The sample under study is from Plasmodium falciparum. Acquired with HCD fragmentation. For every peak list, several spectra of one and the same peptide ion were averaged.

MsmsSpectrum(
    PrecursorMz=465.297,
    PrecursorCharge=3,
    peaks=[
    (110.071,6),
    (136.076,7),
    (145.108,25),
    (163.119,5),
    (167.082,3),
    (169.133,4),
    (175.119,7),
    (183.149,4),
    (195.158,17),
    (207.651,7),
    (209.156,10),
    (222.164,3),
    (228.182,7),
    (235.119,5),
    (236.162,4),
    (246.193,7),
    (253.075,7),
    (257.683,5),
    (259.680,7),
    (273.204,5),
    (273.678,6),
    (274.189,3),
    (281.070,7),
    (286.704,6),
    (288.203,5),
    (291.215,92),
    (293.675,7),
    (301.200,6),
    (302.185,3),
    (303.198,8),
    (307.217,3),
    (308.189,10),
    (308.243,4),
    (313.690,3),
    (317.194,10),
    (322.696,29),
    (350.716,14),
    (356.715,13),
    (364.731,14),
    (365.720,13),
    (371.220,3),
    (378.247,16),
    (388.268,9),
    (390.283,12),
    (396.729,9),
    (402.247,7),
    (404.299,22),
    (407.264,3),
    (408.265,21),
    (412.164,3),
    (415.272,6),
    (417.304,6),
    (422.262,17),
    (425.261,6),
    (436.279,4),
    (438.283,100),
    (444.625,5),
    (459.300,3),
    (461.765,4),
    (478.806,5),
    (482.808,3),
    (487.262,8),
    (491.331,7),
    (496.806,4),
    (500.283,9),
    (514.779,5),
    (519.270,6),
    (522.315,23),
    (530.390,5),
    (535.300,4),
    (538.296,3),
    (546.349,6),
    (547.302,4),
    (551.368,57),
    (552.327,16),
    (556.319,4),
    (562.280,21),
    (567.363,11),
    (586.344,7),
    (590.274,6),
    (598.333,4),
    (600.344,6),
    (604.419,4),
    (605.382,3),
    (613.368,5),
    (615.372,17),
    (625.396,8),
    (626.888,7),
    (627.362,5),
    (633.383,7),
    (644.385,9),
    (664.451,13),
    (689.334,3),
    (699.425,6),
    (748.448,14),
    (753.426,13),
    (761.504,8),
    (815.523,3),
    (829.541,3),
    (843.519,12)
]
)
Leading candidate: [iTRAQ4plex]-K[iTRAQ4plex]ESPLLFK[iTRAQ4plex]
Match probability: 99%
Calculated mass: 1392.8706 Da; Intensity explained: 43%; Order taken from the database: none
What each peak is: whole tag = 145.108, b1++ = 209.156, y1-H2O = 273.204, b2++ = 273.678, y1-NH3 = 274.189, y1 = 291.215, b3-H2O++ = 308.189, b3++ = 317.194, b4-H2O++ = 356.715, b4++ = 365.720, b1 = 417.304, b5++ = 422.262, y2 = 438.283, b6++ = 478.806, b2 = 546.349, y3 = 551.368, a3 = 605.382, b3-H2O = 615.372, b3 = 633.383, y4 = 664.451, y5 = 761.504, a5 = 815.523, b5 = 843.519